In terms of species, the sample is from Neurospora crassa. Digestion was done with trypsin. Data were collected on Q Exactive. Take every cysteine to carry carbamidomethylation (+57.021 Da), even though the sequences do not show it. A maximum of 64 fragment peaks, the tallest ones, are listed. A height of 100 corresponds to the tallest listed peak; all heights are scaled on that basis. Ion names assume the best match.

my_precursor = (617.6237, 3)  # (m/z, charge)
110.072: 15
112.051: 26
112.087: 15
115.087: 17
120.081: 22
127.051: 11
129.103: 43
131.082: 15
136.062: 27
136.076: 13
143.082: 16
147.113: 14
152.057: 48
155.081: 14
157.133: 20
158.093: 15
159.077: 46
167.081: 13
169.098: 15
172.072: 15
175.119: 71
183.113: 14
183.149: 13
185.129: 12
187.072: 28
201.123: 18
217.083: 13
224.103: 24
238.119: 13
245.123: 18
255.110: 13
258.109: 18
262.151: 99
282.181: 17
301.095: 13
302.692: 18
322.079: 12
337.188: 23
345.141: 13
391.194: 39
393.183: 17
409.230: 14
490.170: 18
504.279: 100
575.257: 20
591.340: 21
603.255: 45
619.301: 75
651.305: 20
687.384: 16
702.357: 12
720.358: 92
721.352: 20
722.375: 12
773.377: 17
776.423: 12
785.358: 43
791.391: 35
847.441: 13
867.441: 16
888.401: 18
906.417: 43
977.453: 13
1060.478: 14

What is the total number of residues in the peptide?
Residue count: 18.

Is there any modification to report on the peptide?
Yes, this peptide carries phosphorylation on S4.

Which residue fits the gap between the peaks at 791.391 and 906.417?
Delta = 115.026; match: aspartate (D) (residue mass 115.027).

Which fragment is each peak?
175.12 → y1+ +R
262.15 → y2+ +S
391.19 → y3+ +E
504.28 → y4+ +L
619.30 → y5+ +D
720.36 → y6+ +T
791.39 → y7+ +A
906.42 → y8+ +D
977.45 → y9+ +A
603.26 → b6+
1060.48 → b11+
158.09 → y1-NH3+
245.12 → y2-NH3+
773.38 → y7-H2O+
888.40 → y8-H2O+
337.19 → b4-H3PO4+
785.36 → b8-H2O+
183.15 → a2+
575.26 → a6+
115.09 → internal AA-CO
131.08 → internal SA-CO
143.08 → internal AA
155.08 → internal PG
157.13 → internal AL-CO
159.08 → internal SA
169.10 → internal PA
183.11 → internal LS-H2O
185.13 → internal AL
187.07 → internal AD
201.12 → internal LS
217.08 → internal TD
258.11 → internal AAD
282.18 → internal PAL
322.08 → internal PGS(+79.97)
345.14 → internal SAAD
490.17 → internal PGS(+79.97)PA
112.09 → immonium R-NH3

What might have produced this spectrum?
1) IPGS(+79.97)PALSAADATDLESR [strong]